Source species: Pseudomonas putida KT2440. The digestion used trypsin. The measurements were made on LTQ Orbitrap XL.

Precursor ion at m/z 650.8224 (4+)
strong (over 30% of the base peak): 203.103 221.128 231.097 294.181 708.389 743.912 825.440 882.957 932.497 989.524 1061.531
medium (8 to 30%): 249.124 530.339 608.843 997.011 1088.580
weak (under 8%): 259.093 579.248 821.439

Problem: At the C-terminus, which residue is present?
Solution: Arginine [R].

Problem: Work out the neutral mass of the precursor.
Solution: 2599.260 Da, which is the difference m/z − 1.00728 multiplied by 4.

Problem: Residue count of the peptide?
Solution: Length: 22 residues.

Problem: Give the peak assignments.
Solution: y4 530.34; y8 989.52; y9 +V 1088.58; y10++ +K 608.84; y12++ +AQ 708.39; y13++ +A 743.91; y14++ +Y 825.44; y15++ +D 882.96; y16++ +V 932.50; y17++ +E 997.01; y18++ +E 1061.53; b2 +FT 249.12; a2 221.13; int TT 203.10; int TE 231.10; int EE 259.09

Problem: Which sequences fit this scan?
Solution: {"FTTEEEVDYAAQKVC[Carbamidomethyl]EAVNKLR": "98%"}

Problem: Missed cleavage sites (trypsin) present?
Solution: 2, after K13 and K20.

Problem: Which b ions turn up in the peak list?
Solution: b2.